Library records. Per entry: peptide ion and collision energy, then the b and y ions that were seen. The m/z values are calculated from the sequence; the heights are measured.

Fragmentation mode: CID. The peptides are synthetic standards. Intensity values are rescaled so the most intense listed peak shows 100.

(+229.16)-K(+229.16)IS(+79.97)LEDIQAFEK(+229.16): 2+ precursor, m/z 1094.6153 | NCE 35
376.276 29 y1
505.318 8 y2
540.300 2 y7 2+
587.428 30 b1
604.822 3 y8 2+
652.387 18 y3
661.364 1 y9 2+
669.378 2 b7 2+
700.512 31 b2
723.424 19 y4
733.407 10 b8 2+
744.863 1 y10 2+
768.926 4 b9 2+
801.405 5 y11 2+
842.460 19 b10 2+
851.482 27 y5
867.510 4 b3
906.981 35 b11 2+
964.567 100 y6
980.595 16 b4
1079.593 19 y7
1109.637 5 b5
1208.636 13 y8
1224.664 41 b6
1321.720 39 y9
1337.748 13 b7
1465.807 11 b8
1488.719 12 y10
1536.844 8 b9
1601.802 5 y11
1683.912 5 b10
1812.955 7 b11

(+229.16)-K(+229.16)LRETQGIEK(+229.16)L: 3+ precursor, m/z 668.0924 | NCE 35
294.218 5 b1 2+
350.760 5 b2 2+
428.810 21 b3 2+
489.360 52 y2
493.332 31 b4 2+
509.311 7 y7 2+
543.855 14 b5 2+
573.832 5 y8 2+
587.428 29 b1
607.885 19 b6 2+
618.402 67 y3
636.395 74 b7 2+
651.883 21 y9 2+
692.937 24 b8 2+
700.512 5 b2
708.425 19 y10 2+
731.486 12 y4
757.459 100 b9 2+
788.508 33 y5
856.613 7 b3
916.567 67 y6
985.656 2 b4
1017.614 19 y7
1086.703 2 b5
1146.657 12 y8
1513.910 5 b9

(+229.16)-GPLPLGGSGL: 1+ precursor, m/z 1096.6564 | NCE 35
384.244 9 b2
390.198 2 y5
497.328 100 b3
503.282 1 y6
594.381 9 b4
600.335 40 y7
707.465 40 b5
713.419 2 y8
764.487 23 b6
810.472 8 y9
821.508 19 b7
908.540 17 b8
965.562 9 b9

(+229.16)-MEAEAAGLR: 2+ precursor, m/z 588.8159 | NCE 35
175.119 12 y1
288.203 2 y2
345.224 5 y3
361.211 22 b1
416.262 13 y4
487.299 100 y5
490.253 54 b2
561.290 17 b3
616.341 8 y6
687.378 54 y7
690.333 93 b4
761.370 39 b5
816.421 42 y8
832.407 41 b6
889.429 63 b7
1002.513 36 b8

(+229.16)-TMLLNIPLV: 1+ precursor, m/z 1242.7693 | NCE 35
462.258 6 b2
575.342 15 b3
688.427 18 b4
802.469 67 b5
915.553 100 b6
1012.606 1 b7
1125.690 4 b8

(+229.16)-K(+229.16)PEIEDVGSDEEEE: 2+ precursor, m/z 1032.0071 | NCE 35
587.428 42 b1
635.376 20 b7 2+
650.215 2 y5
663.887 14 b8 2+
684.481 4 b2
707.403 12 b9 2+
737.247 3 y6
764.917 69 b10 2+
794.269 3 y7
813.523 39 b3
829.438 48 b11 2+
893.337 24 y8
893.959 72 b12 2+
926.608 13 b4
958.480 100 b13 2+
1008.364 6 y9
1055.650 11 b5
1137.407 2 y10
1170.677 46 b6
1250.491 2 y11
1269.745 21 b7
1326.767 6 b8
1413.799 3 b9
1476.586 17 y13
1528.826 3 b10
1657.869 1 b11

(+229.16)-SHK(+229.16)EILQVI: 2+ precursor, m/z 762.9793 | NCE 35
454.261 1 b2
470.784 12 b4 2+
527.326 19 b5 2+
583.869 24 b6 2+
647.898 100 b7 2+
697.432 71 b8 2+
940.562 2 b4
1053.646 2 b5
1071.698 1 y7
1166.730 3 b6
1208.756 1 y8

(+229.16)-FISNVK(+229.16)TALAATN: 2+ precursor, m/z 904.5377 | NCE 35
376.183 3 y4
377.239 15 b1
489.267 2 y5
490.323 3 b2
559.343 1 y9 2+
560.304 12 y6
574.366 7 b6 2+
577.355 18 b3
616.364 1 y10 2+
624.889 8 b7 2+
659.880 4 y11 2+
660.408 23 b8 2+
661.352 4 y7
691.398 4 b4
716.422 6 y12 2+
716.950 53 b9 2+
752.469 59 b10 2+
787.987 100 b11 2+
790.466 11 b5
838.511 51 b12 2+
1018.609 5 y8
1117.678 3 y9
1147.724 7 b6
1231.721 2 y10
1248.772 3 b7
1318.753 5 y11
1319.809 4 b8
1431.837 5 y12
1432.893 3 b9
1503.930 2 b10
1574.967 2 b11

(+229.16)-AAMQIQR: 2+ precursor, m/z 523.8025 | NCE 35
175.119 26 y1
272.664 3 y4 2+
301.207 21 b1
303.178 5 y2
338.184 2 y5 2+
372.244 26 b2
373.703 5 y6 2+
416.262 10 y3
503.285 50 b3
544.320 10 y4
631.344 100 b4
675.361 18 y5
744.428 64 b5
746.398 42 y6
872.486 58 b6

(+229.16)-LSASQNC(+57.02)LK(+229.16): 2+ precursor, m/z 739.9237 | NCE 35
343.254 45 b1
376.276 54 y1
430.286 42 b2
489.360 27 y2
501.323 34 b3
588.355 25 b4
649.390 33 y3
716.414 36 b5
763.433 41 y4
830.457 25 b6
891.492 22 y5
978.524 66 y6
990.488 28 b7
1049.561 38 y7
1103.572 32 b8
1136.593 100 y8

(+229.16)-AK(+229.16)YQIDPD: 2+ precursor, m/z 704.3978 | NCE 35
475.297 4 b4 2+
531.839 5 b5 2+
589.353 100 b6 2+
637.879 1 b7 2+
1062.671 1 b5
1177.698 1 b6